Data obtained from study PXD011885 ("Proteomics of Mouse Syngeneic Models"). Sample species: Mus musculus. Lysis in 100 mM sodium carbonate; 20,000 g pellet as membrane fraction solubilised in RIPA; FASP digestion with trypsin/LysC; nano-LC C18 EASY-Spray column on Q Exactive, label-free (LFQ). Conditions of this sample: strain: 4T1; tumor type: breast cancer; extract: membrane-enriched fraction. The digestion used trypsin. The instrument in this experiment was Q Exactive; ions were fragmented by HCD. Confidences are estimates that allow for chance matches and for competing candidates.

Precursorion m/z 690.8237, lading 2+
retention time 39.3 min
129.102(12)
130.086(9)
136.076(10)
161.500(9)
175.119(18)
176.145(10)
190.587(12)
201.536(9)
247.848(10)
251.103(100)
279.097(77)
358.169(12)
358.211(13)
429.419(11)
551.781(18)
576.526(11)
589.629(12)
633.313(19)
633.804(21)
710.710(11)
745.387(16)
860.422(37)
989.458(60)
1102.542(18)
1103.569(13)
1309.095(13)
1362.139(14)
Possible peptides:
1. DYLEDQQEGRK [99%]
Mods: none
Formula: C57H89N17O23
Bonds covered: 5 of 10
Observed mass: 1379.633 Da
Order taken from the database: Q6-K11
Fragment ions:
129.102(12) "y1-H2O"
130.086(9) "y1-NH3"
136.076(10) "imm(Y)"
161.500(9) "unassigned"
175.119(18) "unassigned"
176.145(10) "unassigned"
190.587(12) "unassigned"
201.536(9) "unassigned"
247.848(10) "unassigned"
251.103(100) "a2"
279.097(77) "b2"
358.169(12) "unassigned"
358.211(13) "unassigned"
429.419(11) "unassigned"
551.781(18) "y9++"
576.526(11) "unassigned"
589.629(12) "unassigned"
633.313(19) "y10++"
633.804(21) "unassigned"
710.710(11) "unassigned"
745.387(16) "y6"
860.422(37) "y7"
989.458(60) "y8"
1102.542(18) "y9"
1103.569(13) "unassigned"
1309.095(13) "unassigned"
1362.139(14) "unassigned"